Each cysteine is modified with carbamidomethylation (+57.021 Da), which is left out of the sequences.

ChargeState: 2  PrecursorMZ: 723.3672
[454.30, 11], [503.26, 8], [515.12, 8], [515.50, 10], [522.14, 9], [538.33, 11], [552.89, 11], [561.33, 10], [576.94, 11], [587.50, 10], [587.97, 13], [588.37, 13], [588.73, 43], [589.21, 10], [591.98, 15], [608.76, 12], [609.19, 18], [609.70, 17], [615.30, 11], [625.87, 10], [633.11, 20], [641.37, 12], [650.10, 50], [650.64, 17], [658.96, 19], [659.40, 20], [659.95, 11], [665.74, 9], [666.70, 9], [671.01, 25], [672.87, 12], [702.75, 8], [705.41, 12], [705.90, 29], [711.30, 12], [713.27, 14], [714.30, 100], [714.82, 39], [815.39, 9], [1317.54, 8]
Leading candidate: ERAEEEAKVAADK
Assignment confidence: near certain
Elemental formula: C59H100N18O24; Theoretical neutral mass: 1444.7158 Da; Intensity explained: 28%; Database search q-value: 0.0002; Precursor neutral mass: 1444.720 Da; Residues whose order the peaks leave open: R2-E5, E6-A7, V9-K13
Fragment assignments: {"503.26": "y5", "615.30": "b5", "650.10": "y12-H2O²⁺ or b12²⁺", "658.96": "y12²⁺", "714.30": "precursor-H2O²⁺", "815.39": "b7"}

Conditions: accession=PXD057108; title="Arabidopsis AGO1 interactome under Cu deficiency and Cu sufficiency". Sampled organism(s): Arabidopsis thaliana. Sample conditions: strain: Col-0; material: seedlings; time: 12 days growth; extract: Strep-Tactin affinity purification of TST-AGO1 complexes. Proteins were cut into peptides with trypsin. Mass spectrometer Orbitrap Fusion, fragmentation CID. Fragment masses are of low resolution, good to about 0.5 m/z.